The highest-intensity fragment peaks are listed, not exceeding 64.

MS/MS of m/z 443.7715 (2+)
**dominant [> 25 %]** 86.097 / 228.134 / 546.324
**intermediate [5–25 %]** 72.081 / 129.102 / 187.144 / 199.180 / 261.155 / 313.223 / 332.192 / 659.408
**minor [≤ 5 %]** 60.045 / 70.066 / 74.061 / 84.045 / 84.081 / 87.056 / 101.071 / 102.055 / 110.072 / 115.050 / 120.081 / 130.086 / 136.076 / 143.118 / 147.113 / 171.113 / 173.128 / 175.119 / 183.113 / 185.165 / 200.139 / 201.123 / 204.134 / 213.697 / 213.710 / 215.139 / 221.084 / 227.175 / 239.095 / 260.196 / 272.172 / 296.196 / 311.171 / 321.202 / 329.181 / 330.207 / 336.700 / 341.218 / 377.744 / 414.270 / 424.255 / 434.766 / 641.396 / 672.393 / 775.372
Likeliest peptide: GGLLTIAGGK - very strong, 99%
Cleavages seen: 7 of 9; From protein: Glycerol-3-phosphate dehydrogenase (CNAG_02814, J9VMS4); Residues: 458-467; Species: Cryptococcus neoformans; Order taken from the database: T5-I6
Fragment matches: 147.11 [y1], 204.13 [y2], 261.16 [y3], 332.19 [y4], 546.32 [y6], 659.41 [y7], 330.21 [y7^2], 115.05 [b2], 228.13 [b3], 341.22 [b4], 129.10 [y1-18], 130.09 [y1-17], 641.40 [y7-18], 321.20 [y7-18^2], 377.74 [y8-18^2], 424.26 [b5-18], 87.06 [a2], 200.14 [a3], 313.22 [a4], 434.77 [p-18^2], 143.12 [internal GL-28], 171.11 [internal GL], 187.14 [internal LT-28], 199.18 [internal LL-28], 215.14 [internal LT], 227.18 [internal LL], 74.06 [imm. T], 84.08 [imm. K-17], 86.10 [imm. L/I]

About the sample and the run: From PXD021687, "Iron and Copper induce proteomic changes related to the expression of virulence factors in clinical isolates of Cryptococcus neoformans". Species of origin: Cryptococcus neoformans VNI. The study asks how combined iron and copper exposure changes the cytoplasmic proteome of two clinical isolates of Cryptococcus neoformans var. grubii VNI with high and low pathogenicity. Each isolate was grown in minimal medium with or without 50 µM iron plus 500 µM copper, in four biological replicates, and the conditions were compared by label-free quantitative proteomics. Experimental condition: strain: clinical isolate 2807 (VNI); material: cytoplasmic protein extract of yeast cells; medium: minimal medium. Protease for the digest: trypsin. Mass spectrometer: Q Exactive HF.